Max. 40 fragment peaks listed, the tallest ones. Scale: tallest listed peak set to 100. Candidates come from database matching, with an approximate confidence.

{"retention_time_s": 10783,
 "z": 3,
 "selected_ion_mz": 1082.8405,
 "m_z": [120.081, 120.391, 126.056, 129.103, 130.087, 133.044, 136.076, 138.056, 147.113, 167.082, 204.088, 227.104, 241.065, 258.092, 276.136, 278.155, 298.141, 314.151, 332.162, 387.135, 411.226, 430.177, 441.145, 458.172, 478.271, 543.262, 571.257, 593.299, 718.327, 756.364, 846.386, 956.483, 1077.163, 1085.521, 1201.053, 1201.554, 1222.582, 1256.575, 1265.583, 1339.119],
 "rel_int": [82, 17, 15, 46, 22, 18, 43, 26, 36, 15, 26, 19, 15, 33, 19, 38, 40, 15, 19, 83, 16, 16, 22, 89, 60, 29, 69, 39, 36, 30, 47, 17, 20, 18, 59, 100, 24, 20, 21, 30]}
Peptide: C[Carbamidomethyl]PEALFQPSFLGMESC[Carbamidomethyl]GIHETVYN[Deamidated]SIMK (very strong)
Theoretical neutral mass: 3245.4542 Da; Precursor error: +14.0 ppm; Matched intensity: 86%; Bonds covered: 14 of 27; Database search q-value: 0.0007; Order not fixed by the main ion series: C1-P2, P8-I18, T21-V22, S25-I26
Peak identities: 147.113 [y1], 278.155 [y2], 478.271 [y4], 593.299 [y5], 756.364 [y6], 956.483 [y8], 1085.521 [y9], 543.262 [y9++], 1222.582 [y10], 1201.053 [y21++], 258.092 [b2], 387.135 [b3], 458.172 [b4], 571.257 [b5], 718.327 [b6], 846.386 [b7], 129.103 [y1-H2O], 130.087 [y1-NH3], 1256.575 [y22-NH3++], 133.044 [a1], 430.177 [a4], 1077.163 [p-NH3+++], 227.104 [int. PE], 276.136 [int. FQ], 298.141 [int. PEA], 314.151 [int. PSF-H2O], 332.162 [int. PSF], 411.226 [int. PEAL], 120.081 [immonium F], 136.076 [immonium Y], 1201.554 [y21++ isotope]

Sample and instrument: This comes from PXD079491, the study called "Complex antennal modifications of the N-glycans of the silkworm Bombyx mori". Organism of origin: Bombyx mori. Silkworm proteins, HILIC-enriched and trypsin-digested in solution (or gel bands in-gel digested), run on an Ultimate 3000 nano-HPLC with PepMap precolumn and a Q Exactive HF by LC-MS/MS. Conditions of this sample: extract: HILIC glycopeptide enrichment, trypsin in-solution digest. The sample was digested using trypsin. Fragmentation was carried out by HCD, with Q Exactive HF as the instrument.